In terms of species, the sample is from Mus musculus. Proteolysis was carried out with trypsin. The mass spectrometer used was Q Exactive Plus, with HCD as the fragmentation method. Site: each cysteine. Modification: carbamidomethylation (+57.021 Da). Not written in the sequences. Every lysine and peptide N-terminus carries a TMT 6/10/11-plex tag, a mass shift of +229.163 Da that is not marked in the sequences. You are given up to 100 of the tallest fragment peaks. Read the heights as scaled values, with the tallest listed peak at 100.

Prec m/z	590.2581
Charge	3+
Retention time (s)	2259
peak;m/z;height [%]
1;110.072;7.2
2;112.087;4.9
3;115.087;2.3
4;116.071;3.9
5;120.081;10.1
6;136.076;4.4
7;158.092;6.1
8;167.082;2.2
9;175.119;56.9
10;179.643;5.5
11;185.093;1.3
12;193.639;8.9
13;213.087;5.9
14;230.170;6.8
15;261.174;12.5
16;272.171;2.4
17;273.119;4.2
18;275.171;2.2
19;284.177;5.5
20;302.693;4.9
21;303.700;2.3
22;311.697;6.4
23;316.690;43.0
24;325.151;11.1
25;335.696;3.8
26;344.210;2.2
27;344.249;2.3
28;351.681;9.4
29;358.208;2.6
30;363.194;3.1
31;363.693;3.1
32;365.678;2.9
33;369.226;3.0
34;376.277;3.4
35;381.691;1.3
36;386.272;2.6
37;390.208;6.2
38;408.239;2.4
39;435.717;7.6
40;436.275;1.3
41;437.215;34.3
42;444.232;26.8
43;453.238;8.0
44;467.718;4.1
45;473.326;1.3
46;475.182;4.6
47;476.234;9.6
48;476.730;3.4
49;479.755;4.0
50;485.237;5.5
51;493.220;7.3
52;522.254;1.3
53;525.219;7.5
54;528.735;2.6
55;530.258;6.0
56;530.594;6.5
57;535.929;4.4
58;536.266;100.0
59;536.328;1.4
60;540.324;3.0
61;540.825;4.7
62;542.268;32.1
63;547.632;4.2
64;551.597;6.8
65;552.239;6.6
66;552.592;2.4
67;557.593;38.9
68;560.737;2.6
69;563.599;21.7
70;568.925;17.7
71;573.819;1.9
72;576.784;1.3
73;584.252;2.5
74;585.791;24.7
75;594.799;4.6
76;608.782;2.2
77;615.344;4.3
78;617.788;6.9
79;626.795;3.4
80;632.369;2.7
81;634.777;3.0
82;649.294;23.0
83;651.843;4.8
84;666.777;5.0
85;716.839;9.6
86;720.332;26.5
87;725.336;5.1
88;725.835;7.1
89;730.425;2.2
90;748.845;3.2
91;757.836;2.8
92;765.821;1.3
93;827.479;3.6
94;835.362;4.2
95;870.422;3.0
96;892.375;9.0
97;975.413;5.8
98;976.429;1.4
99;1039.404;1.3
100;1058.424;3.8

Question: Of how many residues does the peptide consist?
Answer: The peptide is 12 residues long.

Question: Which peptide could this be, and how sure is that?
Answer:
1. RYT[Phospho]M[Oxidation]GDAPDFDR, almost certain

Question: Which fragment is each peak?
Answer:
| m/z | ion |
|---|---|
| 175.119 | y1 |
| 316.690 | b3-H3PO4^2 |
| 557.593 | precursor-H3PO4^3 |
| 437.215 | y3 |
| 720.332 | y6 |
| 649.294 | y5 |
| 568.925 | precursor-CH4SO^3 |
| 325.151 | y5^2 |
| 120.081 | imm F |
| 476.234 | b6-H3PO4^2 |
| 892.375 | y8 |
| 193.639 | b1^2 |
| 525.219 | b6^2 |
| 617.788 | b9-H3PO4^2 |
| 230.170 | cleaved tag |
| 552.239 | y4 |
| 390.208 | b4-H3PO4^2 |
| 158.092 | y1-NH3 |
| 213.087 | internal PD |
| 975.413 | y9-CH4SO |
| 666.777 | b9^2 |
| 112.087 | imm R-NH3 |
| 475.182 | internal PDFD |
| 136.076 | imm Y |
| 273.119 | y2-NH3 |
| 835.362 | y7 |
| 365.678 | b3^2 |
| 632.369 | b3-H3PO4 |
| 560.737 | b7^2 |
| 386.272 | b1 |
| 584.252 | precursor-H2O^3 |
| 275.171 | b2^2 |
| 185.093 | internal PD-CO |

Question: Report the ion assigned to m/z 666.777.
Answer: At m/z 666.777: b9^2, corresponding to the first 9 residues (RYTMGDAPD), charge 2+.

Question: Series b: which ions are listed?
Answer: b1, b2, b3, b6, b7 and b9.

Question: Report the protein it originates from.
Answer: Glutathione S-transferase Mu 1 (Gstm1, P10649), residues 32 to 43; the same sequence is also encoded elsewhere (other genes: 1).

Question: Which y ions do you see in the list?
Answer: y1, y3, y4, y5, y6, y7 and y8.